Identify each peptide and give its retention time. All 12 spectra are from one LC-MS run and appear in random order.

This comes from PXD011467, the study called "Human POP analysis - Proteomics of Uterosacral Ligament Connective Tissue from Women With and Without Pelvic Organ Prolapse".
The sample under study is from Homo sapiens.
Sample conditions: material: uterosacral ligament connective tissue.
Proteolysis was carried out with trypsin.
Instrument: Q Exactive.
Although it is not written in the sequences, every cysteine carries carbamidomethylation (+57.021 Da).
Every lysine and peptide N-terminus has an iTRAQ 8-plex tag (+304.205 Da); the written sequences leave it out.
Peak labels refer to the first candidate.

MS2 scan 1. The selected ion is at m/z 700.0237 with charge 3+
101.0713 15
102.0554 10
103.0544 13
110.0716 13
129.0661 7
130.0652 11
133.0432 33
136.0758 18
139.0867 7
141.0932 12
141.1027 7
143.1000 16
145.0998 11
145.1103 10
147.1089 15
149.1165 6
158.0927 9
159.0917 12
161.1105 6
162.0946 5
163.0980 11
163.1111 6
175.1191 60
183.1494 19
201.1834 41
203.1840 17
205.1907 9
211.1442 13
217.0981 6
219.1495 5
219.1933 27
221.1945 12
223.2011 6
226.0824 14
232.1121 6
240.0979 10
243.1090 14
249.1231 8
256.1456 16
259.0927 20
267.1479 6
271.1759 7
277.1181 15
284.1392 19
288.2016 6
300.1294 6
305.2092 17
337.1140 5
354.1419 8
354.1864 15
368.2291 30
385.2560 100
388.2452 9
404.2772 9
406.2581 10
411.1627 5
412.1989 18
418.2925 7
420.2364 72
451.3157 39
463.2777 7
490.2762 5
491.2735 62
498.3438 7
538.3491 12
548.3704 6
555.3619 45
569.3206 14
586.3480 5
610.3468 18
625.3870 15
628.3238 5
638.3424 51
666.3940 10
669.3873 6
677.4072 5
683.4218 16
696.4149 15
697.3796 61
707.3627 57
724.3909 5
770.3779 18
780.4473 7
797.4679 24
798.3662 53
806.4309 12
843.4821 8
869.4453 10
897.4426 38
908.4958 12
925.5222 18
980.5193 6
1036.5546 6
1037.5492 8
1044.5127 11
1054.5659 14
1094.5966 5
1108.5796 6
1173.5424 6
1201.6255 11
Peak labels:
  175.1191 y1 +R
  288.2016 y2 +L
  385.2560 y3 +P
  498.3438 y4 +L
  555.3619 y5 +G
  683.4218 y6 +Q
  797.4679 y7 +N
  925.5222 y8 +Q
  1054.5659 y9 +E
  1201.6255 y10 +F
  420.2364 b1 +D
  491.2735 b2 +A
  638.3424 b3 +F
  798.3662 b4 +C
  897.4426 b5 +V
  1044.5127 b6 +F
  1173.5424 b7 +E
  158.0927 y1-NH3
  271.1759 y2-NH3
  368.2291 y3-NH3
  666.3940 y6-NH3
  780.4473 y7-NH3
  908.4958 y8-NH3
  1036.5546 y9-H2O
  1037.5492 y9-NH3
  463.2777 a2
  610.3468 a3
  770.3779 a4
  869.4453 a5
  183.1494 int(LP-CO)
  211.1442 int(LP)
  243.1090 int(QN)
  249.1231 int(FE-CO)
  277.1181 int(FE)
  300.1294 int(NQG)
  101.0713 imm Q
  102.0554 imm E
  133.0432 imm C(cam)
Proposed sequence: DAFCVFEQNQGLPLR
Estimated probability: 99%
RT (min): 64.4

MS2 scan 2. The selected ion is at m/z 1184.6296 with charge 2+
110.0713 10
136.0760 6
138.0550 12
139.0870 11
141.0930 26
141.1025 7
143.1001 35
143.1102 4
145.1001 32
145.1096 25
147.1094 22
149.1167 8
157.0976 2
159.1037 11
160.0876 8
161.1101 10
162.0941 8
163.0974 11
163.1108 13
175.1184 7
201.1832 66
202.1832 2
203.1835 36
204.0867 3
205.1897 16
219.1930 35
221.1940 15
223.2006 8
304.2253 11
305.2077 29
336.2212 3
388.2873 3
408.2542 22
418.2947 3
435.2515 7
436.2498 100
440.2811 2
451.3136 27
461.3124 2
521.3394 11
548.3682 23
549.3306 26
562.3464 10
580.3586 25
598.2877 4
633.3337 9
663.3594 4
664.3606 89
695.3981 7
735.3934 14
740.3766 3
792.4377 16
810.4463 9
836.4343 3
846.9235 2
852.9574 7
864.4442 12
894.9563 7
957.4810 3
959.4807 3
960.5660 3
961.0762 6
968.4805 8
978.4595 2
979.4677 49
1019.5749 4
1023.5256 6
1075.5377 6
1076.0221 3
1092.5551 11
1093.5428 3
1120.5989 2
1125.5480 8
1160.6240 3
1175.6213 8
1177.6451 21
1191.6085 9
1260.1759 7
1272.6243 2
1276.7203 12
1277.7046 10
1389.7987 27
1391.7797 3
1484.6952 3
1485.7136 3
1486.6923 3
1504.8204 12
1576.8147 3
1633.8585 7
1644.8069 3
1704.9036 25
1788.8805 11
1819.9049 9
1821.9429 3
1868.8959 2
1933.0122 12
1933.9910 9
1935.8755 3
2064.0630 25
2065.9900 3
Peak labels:
  451.3136 y1 +K
  580.3586 y2 +E
  695.3981 y3 +D
  792.4377 y4 +P
  1019.5749 y6 +AR
  1177.6451 y8 +GT
  1276.7203 y9 +V
  1389.7987 y10 +I
  1504.8204 y11 +D
  1633.8585 y12 +E
  1704.9036 y13 +A
  852.9574 y13 2+
  1819.9049 y14 +D
  1933.0122 y15 +L
  436.2498 b1 +M
  549.3306 b2 +L
  664.3606 b3 +D
  735.3934 b4 +A
  864.4442 b5 +E
  979.4677 b6 +D
  1092.5551 b7 +I
  1191.6085 b8 +V
  1576.8147 b12
  1788.8805 b14 +PD
  894.9563 b14 2+
  959.4807 b15 2+ +E
  562.3464 y2-H2O
  1160.6240 y8-NH3
  408.2542 a1
  521.3394 a2
  1175.6213 precursor-H2O 2+
  157.0976 int(VG)
Proposed sequence: MLDAEDIVGTARPDEK
Estimated probability: 99%
RT (min): 50.8

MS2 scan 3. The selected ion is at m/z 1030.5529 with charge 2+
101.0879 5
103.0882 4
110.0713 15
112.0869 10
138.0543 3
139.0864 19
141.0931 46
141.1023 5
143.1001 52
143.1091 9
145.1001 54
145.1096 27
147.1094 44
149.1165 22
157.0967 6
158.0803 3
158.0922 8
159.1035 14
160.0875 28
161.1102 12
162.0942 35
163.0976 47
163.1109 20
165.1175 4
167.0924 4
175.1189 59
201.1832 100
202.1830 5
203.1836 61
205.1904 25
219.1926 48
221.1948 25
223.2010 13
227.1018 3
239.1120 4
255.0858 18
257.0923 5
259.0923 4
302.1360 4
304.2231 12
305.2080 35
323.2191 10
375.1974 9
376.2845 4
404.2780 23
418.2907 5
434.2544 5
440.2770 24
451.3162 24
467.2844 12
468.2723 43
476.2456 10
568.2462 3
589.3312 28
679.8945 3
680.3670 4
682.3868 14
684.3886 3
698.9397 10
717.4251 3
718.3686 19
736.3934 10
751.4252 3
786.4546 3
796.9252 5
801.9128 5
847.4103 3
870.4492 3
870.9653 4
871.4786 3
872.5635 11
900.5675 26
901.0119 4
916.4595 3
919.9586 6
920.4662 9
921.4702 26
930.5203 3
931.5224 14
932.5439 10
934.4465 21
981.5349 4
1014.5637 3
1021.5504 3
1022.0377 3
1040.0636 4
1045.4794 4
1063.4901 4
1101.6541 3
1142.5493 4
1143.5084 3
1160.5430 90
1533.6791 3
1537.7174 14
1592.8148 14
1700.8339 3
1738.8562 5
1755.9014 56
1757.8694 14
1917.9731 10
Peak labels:
  175.1189 y1 +R
  375.1974 y3 +AE
  476.2456 y4 +T
  589.3312 y5 +L
  718.3686 y6 +E
  847.4103 y7 +E
  934.4465 y8 +S
  1063.4901 y9 +E
  1160.5430 y10 +P
  1592.8148 y11 +K
  796.9252 y11 2+
  468.2723 b1 +Y
  900.5675 b2 +K
  736.3934 b7 2+
  158.0922 y1-NH3
  1045.4794 y9-H2O
  1142.5493 y10-H2O
  1143.5084 y10-NH3
  440.2770 a1
  1021.5504 precursor-H2O 2+
  1022.0377 precursor-NH3 2+
  302.1360 int(TAE)
  112.0869 imm R-NH3
Proposed sequence: YKPESEELTAER
Estimated probability: 99%
RT (min): 31.3

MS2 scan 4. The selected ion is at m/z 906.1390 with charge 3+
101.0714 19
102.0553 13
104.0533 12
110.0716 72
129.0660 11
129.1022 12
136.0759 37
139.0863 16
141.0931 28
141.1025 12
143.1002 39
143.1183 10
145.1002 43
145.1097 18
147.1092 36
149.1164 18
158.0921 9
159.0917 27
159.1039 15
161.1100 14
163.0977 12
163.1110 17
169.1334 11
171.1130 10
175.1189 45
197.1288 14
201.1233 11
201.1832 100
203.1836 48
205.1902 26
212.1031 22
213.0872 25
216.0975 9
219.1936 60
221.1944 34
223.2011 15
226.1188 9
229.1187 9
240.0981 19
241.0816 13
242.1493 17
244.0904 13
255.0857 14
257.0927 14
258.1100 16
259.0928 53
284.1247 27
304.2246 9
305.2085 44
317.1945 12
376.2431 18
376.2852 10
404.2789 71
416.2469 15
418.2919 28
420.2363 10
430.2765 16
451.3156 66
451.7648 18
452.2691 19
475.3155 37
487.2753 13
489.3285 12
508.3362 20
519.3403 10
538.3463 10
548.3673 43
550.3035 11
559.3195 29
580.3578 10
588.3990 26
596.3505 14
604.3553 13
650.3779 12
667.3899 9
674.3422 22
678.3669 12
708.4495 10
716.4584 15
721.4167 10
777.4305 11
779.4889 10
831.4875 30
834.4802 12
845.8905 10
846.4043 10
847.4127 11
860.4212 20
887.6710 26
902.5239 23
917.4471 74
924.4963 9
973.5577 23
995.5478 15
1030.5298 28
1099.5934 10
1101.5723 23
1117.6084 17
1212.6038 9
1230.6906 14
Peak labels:
  175.1189 y1 +R
  317.1945 y3 +AA
  430.2765 y4 +L
  559.3195 y5 +E
  674.3422 y6 +D
  860.4212 y7 +W
  917.4471 y8 +G
  1030.5298 y9 +L
  1101.5723 y10 +A
  404.2789 b1 +V
  475.3155 b2 +A
  588.3990 b3 +L
  716.4584 b4 +Q
  831.4875 b5 +D
  902.5239 b6 +A
  973.5577 b7 +A
  1117.6084 b9 +SG
  1230.6906 b10 +L
  158.0921 y1-NH3
  1212.6038 y11-NH3
  1099.5934 b9-H2O
  376.2852 a1
  216.0975 int(ASG)
  242.1493 int(ALG)
  258.1100 int(DAA)
  101.0714 imm Q
  102.0553 imm E
  159.0917 imm W
Proposed sequence: VALQDAASGLQEQALGWDELAAR
Estimated probability: 99%
RT (min): 76.8

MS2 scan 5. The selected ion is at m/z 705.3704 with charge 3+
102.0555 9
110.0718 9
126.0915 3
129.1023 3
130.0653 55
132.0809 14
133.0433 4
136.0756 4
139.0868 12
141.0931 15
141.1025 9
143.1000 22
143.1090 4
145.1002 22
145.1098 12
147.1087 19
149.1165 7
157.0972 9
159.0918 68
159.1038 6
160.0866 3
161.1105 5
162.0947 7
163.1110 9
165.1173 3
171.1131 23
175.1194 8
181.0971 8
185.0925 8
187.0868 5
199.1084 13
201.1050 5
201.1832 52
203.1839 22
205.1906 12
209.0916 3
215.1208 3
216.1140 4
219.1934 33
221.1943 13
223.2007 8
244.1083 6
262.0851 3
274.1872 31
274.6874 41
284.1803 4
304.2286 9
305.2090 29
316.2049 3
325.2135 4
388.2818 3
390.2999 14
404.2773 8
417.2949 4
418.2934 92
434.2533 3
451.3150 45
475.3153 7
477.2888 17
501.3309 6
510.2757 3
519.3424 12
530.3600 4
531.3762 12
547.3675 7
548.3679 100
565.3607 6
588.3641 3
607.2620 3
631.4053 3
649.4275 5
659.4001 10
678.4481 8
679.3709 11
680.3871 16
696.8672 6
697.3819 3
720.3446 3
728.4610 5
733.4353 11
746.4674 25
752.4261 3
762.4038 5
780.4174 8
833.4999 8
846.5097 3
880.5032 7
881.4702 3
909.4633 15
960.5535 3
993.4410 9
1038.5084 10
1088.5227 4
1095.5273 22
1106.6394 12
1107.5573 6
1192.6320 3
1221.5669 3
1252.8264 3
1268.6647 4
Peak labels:
  451.3150 y1 +K
  548.3679 y2 +P
  274.6874 y2 2+
  325.2135 y3 2+ +T
  746.4674 y4 +P
  833.4999 y5 +S
  418.2934 b1 +I
  519.3424 b2 +T
  679.3709 b3 +C
  780.4174 b4 +T
  909.4633 b5 +E
  1038.5084 b6 +E
  1095.5273 b7 +G
  530.3600 y2-H2O
  631.4053 y3-H2O
  316.2049 y3-H2O 2+
  728.4610 y4-H2O
  501.3309 b2-H2O
  762.4038 b4-H2O
  390.2999 a1
  752.4261 a4
  881.4702 a5
  102.0555 imm E
  133.0433 imm C(cam)
  159.0918 imm W
  305.2090 intact tag
Proposed sequence: ITCTEEGWSPTPK
Estimated probability: 99%
RT (min): 40.2

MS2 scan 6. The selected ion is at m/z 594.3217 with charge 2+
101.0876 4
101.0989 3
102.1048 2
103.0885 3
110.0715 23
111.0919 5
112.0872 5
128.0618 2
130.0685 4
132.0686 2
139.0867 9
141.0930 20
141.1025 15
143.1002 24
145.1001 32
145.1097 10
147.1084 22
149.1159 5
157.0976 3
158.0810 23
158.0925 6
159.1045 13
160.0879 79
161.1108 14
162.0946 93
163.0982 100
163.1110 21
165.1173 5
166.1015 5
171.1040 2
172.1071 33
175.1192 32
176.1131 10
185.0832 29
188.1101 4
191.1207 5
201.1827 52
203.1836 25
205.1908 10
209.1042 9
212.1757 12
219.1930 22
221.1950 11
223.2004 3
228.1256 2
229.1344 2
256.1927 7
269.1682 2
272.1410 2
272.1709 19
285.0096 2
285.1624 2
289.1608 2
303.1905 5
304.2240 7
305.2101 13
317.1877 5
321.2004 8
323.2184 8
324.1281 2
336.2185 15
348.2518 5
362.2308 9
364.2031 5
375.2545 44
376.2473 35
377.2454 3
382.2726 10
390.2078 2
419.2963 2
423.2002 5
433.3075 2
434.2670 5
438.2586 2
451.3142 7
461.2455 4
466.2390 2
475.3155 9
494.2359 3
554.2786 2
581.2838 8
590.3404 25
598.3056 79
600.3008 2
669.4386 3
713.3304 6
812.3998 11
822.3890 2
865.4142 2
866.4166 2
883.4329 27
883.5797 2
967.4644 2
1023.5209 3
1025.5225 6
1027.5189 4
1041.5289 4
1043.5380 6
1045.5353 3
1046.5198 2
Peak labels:
  175.1192 y1 +R
  289.1608 y2 +N
  390.2078 y3 +T
  461.2455 y4 +A
  598.3056 y5 +H
  713.3304 y6 +D
  812.3998 y7 +V
  376.2473 b1 +A
  475.3155 b2 +V
  590.3404 b3 +D
  364.2031 b4 2+ +H
  158.0925 y1-NH3
  581.2838 y5-NH3
  348.2518 a1
  110.0715 imm H
  112.0872 imm R-NH3
  305.2101 intact tag
Proposed sequence: AVDHATNR
Estimated probability: 99%
RT (min): 10.4

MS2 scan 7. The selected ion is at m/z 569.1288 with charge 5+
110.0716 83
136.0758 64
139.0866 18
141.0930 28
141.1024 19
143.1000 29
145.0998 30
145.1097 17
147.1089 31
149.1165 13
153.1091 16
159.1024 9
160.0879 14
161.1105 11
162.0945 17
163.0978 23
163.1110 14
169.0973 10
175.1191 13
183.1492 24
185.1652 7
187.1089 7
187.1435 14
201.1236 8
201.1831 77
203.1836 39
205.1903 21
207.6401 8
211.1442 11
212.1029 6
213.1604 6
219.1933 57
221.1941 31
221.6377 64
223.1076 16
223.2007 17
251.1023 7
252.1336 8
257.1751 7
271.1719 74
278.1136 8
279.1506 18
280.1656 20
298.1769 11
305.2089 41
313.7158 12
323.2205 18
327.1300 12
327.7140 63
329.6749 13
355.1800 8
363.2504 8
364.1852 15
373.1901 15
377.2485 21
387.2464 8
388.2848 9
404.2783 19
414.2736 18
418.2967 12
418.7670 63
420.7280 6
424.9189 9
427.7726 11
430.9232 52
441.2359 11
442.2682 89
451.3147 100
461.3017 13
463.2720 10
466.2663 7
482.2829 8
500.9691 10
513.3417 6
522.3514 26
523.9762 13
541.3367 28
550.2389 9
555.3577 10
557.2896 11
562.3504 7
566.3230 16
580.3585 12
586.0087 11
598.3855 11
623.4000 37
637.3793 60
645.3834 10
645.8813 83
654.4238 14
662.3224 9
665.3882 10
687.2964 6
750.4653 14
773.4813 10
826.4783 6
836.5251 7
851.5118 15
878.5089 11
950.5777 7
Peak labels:
  451.3147 y1 +K
  522.3514 y2 +A
  623.4000 y3 +T
  442.2682 b1 +H
  221.6377 b1 2+
  557.2896 b2 +D
  279.1506 b2 2+
  329.6749 b3 2+ +T
  373.1901 b4 2+ +S
  645.8813 b6 2+ +LK
  430.9232 b6 3+
  463.2720 b7 3+ +P
  500.9691 b8 3+ +I
  773.4813 y5-H2O
  387.2464 y5-H2O 2+
  364.1852 b4-H2O 2+
  420.7280 b5-H2O 2+
  878.5089 b11-H2O 2+
  414.2736 a1
  110.0716 imm H
  136.0758 imm Y
  305.2089 intact tag
Proposed sequence: HDTSLKPISVSYNPATAK
Estimated probability: 99%
RT (min): 39.0

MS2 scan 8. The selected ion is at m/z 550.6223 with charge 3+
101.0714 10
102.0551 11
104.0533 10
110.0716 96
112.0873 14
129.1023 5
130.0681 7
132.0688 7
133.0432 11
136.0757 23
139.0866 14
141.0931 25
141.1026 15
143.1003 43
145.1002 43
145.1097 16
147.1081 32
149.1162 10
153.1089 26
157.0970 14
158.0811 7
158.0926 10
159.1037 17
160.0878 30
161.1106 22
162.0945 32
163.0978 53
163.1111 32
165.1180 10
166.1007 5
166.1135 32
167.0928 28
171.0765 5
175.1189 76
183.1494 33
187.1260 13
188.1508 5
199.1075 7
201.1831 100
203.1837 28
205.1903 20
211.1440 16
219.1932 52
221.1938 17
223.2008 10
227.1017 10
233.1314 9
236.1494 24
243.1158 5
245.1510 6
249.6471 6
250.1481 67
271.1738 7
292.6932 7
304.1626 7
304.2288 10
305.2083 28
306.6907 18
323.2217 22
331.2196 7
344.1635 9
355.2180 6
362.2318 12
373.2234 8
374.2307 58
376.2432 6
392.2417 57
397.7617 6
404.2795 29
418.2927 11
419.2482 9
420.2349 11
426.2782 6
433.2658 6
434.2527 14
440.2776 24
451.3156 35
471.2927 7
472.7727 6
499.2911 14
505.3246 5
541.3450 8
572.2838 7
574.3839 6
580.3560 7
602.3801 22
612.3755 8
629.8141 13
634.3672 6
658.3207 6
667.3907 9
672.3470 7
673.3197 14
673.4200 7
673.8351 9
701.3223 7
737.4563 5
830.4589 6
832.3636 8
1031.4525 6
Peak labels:
  175.1189 y1 +R
  331.2196 y2 +R
  166.1135 y2 2+
  629.8141 y10 2+
  392.2417 b1 +S
  602.3801 b3 +PL
  673.4200 b4 +A
  158.0926 y1-NH3
  572.2838 y4-NH3
  701.3223 y5-NH3
  832.3636 y6-NH3
  1031.4525 y8-NH3
  574.3839 a3
  101.0714 imm Q
  102.0551 imm E
  104.0533 imm M
  112.0873 imm R-NH3
Proposed sequence: SPLAQMEEERR
Estimated probability: 99%
RT (min): 33.7

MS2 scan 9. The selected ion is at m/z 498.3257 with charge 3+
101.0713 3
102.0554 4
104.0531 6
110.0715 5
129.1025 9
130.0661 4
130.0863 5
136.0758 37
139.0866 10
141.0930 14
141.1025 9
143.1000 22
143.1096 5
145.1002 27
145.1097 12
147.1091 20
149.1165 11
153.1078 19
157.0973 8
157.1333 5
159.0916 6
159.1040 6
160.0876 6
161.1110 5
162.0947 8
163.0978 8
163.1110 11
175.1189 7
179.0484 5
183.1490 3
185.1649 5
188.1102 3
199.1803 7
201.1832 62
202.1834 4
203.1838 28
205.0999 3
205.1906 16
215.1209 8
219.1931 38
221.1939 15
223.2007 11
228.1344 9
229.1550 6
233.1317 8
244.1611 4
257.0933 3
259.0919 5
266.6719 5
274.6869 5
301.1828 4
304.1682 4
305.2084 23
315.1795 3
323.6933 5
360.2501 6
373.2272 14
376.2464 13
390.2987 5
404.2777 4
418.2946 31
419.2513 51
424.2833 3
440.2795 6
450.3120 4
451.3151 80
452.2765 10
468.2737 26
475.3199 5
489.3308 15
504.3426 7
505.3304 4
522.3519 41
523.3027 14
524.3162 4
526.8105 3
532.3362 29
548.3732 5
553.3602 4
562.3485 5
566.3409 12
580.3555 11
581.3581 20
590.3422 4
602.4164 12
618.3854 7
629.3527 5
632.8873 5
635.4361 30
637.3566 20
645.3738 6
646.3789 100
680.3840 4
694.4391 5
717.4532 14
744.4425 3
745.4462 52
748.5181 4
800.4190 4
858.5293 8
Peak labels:
  451.3151 y1 +K
  522.3519 y2 +A
  635.4361 y3 +L
  748.5181 y4 +I
  419.2513 b1 +N
  532.3362 b2 +L
  646.3789 b3 +N
  745.4462 b4 +V
  858.5293 b5 +I
  505.3304 y2-NH3
  629.3527 b3-NH3
  504.3426 a2
  618.3854 a3
  717.4532 a4
  305.2084 intact tag
Proposed sequence: NLNVILAK
Estimated probability: 99%
RT (min): 45.9

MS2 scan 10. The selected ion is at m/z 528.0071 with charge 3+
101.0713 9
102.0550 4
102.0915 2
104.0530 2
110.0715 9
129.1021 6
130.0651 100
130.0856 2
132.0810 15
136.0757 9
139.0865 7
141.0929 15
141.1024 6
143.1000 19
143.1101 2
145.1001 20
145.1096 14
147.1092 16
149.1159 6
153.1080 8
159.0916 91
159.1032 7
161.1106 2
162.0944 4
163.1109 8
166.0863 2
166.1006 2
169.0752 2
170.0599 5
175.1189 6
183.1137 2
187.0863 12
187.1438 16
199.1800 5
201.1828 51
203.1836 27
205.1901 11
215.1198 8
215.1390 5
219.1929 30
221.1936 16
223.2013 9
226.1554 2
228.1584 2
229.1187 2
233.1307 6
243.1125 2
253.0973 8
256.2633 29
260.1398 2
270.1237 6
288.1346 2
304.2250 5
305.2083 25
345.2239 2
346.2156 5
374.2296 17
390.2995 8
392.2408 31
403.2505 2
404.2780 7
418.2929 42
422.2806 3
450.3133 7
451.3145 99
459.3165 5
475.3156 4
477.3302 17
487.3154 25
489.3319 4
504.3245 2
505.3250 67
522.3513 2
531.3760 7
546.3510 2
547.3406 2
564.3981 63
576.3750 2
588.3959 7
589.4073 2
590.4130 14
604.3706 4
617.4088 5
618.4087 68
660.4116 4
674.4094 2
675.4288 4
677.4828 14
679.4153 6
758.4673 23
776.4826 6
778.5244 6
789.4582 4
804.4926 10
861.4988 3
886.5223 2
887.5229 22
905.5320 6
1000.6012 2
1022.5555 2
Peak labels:
  451.3145 y1 +K
  564.3981 y2 +L
  677.4828 y3 +L
  778.5244 y4 +T
  392.2408 b1 +S
  505.3250 b2 +L
  618.4087 b3 +I
  804.4926 b4 +W
  905.5320 b5 +T
  487.3154 b2-H2O
  887.5229 b5-H2O
  1000.6012 b6-H2O
  477.3302 a2
  590.4130 a3
  187.1438 int(TL-CO)
  215.1390 int(TL)
  260.1398 int(WT-CO)
  270.1237 int(WT-H2O)
  288.1346 int(WT)
  159.0916 imm W
  305.2083 intact tag
Proposed sequence: SLIWTLLK
Estimated probability: 99%
RT (min): 76.9

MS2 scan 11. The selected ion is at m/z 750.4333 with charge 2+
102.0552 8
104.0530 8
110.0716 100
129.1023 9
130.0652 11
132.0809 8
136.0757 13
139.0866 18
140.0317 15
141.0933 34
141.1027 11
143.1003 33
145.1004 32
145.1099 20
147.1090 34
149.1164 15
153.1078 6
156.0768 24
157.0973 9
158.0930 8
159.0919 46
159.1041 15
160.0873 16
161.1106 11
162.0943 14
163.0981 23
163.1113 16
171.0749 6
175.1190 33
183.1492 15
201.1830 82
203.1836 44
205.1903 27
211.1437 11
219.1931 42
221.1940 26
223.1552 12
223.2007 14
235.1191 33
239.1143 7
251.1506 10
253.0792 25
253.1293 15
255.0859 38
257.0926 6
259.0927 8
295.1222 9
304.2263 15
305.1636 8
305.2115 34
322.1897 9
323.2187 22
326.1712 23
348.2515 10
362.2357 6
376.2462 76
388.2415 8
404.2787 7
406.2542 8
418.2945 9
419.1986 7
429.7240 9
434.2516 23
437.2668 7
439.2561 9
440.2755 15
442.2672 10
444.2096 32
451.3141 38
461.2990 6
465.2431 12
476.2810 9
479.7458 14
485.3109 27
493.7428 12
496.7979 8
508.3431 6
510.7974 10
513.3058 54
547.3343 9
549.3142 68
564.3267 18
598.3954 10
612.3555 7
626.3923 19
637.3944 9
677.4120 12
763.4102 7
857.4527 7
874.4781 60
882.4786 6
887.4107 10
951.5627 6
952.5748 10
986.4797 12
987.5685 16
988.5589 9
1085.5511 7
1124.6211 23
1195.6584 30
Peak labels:
  175.1190 y1 +R
  322.1897 y2 +F
  549.3142 y4 +IN
  874.4781 y7 +PLD
  987.5685 y8 +L
  1124.6211 y9 +H
  376.2462 b1 +A
  513.3058 b2 +H
  626.3923 b3 +L
  951.5627 b6 +PLD
  476.2810 b6 2+
  158.0930 y1-NH3
  305.1636 y2-NH3
  419.1986 y3-NH3
  857.4527 y7-NH3
  348.2515 a1
  485.3109 a2
  598.3954 a3
  326.1712 int(PLD)
  439.2561 int(LPLD)
  110.0716 imm H
  305.2115 intact tag
Proposed sequence: AHLPLDINFR
Estimated probability: 99%
RT (min): 51.8

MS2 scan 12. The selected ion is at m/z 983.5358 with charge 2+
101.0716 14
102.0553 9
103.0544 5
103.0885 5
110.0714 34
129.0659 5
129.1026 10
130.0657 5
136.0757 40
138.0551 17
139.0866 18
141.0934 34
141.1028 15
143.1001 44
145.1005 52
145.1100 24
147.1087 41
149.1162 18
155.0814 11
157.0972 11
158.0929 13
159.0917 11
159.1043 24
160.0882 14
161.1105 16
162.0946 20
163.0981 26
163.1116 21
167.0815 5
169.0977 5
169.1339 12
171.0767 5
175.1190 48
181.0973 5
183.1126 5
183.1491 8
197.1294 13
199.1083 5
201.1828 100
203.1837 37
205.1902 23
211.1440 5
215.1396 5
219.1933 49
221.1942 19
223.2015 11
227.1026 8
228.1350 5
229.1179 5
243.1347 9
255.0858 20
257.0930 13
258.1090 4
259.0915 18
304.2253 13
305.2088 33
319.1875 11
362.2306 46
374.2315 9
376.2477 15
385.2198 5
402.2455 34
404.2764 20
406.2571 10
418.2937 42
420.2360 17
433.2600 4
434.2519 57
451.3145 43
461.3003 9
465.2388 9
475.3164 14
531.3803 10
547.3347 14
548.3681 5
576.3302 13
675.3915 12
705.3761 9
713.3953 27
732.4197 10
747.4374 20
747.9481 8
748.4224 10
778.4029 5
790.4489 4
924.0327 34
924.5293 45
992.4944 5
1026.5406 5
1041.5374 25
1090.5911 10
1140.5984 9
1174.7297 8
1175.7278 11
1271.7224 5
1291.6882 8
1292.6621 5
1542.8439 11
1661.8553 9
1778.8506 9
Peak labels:
  175.1190 y1 +R
  402.2455 y3 +NL
  713.3953 y6 +PVD
  1291.6882 y11
  434.2519 b1 +E
  547.3347 b2 +I
  675.3915 b3 +Q
  732.4197 b4 +G
  1026.5406 b6 +FF
  1140.5984 b7 +N
  158.0929 y1-NH3
  385.2198 y3-NH3
  1661.8553 b12-NH3
  406.2571 a1
  101.0716 imm Q
  102.0553 imm E
Proposed sequence: EIQGFFNIPVDNLR
Estimated probability: 99%
RT (min): 73.0